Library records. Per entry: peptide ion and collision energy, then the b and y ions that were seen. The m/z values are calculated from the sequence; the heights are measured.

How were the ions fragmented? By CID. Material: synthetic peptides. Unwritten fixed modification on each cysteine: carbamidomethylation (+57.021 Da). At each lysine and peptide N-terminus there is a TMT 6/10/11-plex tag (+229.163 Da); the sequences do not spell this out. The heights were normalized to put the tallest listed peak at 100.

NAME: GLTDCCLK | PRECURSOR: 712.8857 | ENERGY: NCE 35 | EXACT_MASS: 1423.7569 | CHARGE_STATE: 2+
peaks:
1. 287.19;10% = b1+
2. 376.28;21% = y1+
3. 400.28;12% = b2+
4. 489.36;8% = y2+
5. 501.32;8% = b3+
6. 616.35;100% = b4+
7. 649.39;8% = y3+
8. 776.38;7% = b5+
9. 809.42;97% = y4+
10. 924.45;16% = y5+
11. 936.41;12% = b6+
12. 1025.50;22% = y6+
13. 1049.50;17% = b7+
14. 1138.58;4% = y7+

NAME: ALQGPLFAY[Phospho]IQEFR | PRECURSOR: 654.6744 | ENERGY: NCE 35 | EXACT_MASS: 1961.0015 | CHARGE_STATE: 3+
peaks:
1. 301.21;3% = b1+
2. 322.19;21% = y2+
3. 346.69;3% = y5++
4. 414.29;7% = b2+
5. 451.23;35% = y3+
6. 468.20;6% = y6++
7. 503.72;39% = y7++
8. 542.35;41% = b3+
9. 577.26;100% = y8++
10. 579.29;28% = y4+
11. 599.37;32% = b4+
12. 633.80;72% = y9++
13. 682.33;11% = y10++
14. 692.37;37% = y5+
15. 696.42;4% = b5+
16. 710.84;14% = y11++
17. 809.51;72% = b6+
18. 831.41;3% = y13++
19. 935.40;43% = y6+
20. 956.58;26% = b7+
21. 1006.44;33% = y7+
22. 1027.61;7% = b8+
23. 1153.51;11% = y8+
24. 1266.59;1% = y9+
25. 1270.64;7% = b9+
26. 1383.73;2% = b10+

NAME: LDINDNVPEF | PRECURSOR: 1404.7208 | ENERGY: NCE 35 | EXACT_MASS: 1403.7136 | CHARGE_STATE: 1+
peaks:
1. 458.28;7% = b2+
2. 571.37;3% = b3+
3. 685.41;4% = b4+
4. 800.44;39% = b5+
5. 914.48;47% = b6+
6. 1013.55;100% = b7+
7. 1110.60;2% = b8+
8. 1239.64;15% = b9+

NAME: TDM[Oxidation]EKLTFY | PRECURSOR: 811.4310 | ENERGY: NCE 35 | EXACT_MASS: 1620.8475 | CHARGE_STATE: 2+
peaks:
1. 329.15;2% = y2+
2. 331.22;8% = b1+
3. 430.20;1% = y3+
4. 446.24;61% = b2+
5. 540.29;13% = b5++
6. 543.28;2% = y4+
7. 588.81;2% = y7++
8. 593.28;15% = b3+
9. 596.84;22% = b6++
10. 646.33;5% = y8++
11. 647.36;53% = b7++
12. 720.89;100% = b8++
13. 722.32;20% = b4+
14. 900.54;20% = y5+
15. 1029.58;6% = y6+
16. 1079.58;2% = b5+
17. 1176.62;33% = y7+
18. 1192.66;2% = b6+
19. 1291.64;6% = y8+
20. 1293.71;1% = b7+

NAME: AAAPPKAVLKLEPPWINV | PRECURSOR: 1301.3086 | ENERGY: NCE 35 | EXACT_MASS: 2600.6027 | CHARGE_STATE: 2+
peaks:
1. 372.24;2% = b2+
2. 443.28;9% = b3+
3. 628.35;3% = y5+
4. 639.42;1% = b9++
5. 725.40;65% = y6+
6. 804.49;2% = y12++
7. 818.05;13% = b10++
8. 854.44;1% = y7+
9. 874.59;17% = b11++
10. 939.11;100% = b12++
11. 983.12;1% = y13++
12. 987.64;14% = b13++
13. 994.64;4% = b6+
14. 1031.65;1% = y14++
15. 1036.17;2% = b14++
16. 1065.68;6% = b7+
17. 1080.17;41% = y15++
18. 1115.69;19% = y16++
19. 1129.21;23% = b15++
20. 1151.21;3% = y17++
21. 1164.75;9% = b8+
22. 1185.75;41% = b16++
23. 1242.77;25% = b17++
24. 1277.83;9% = b9+
25. 1324.78;3% = y9+
26. 1437.87;4% = y10+
27. 1536.94;1% = y11+
28. 1607.97;2% = y12+
29. 1635.09;9% = b10+
30. 1748.18;13% = b11+
31. 1877.22;70% = b12+

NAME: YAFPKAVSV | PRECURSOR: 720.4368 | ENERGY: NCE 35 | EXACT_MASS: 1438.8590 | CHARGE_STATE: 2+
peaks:
1. 393.23;18% = b1+
2. 464.27;28% = b2+
3. 533.33;17% = b5++
4. 568.85;59% = b6++
5. 611.34;39% = b3+
6. 618.38;100% = b7++
7. 661.90;49% = b8++
8. 732.48;3% = y5+
9. 829.53;58% = y6+
10. 976.60;27% = y7+
11. 1047.64;28% = y8+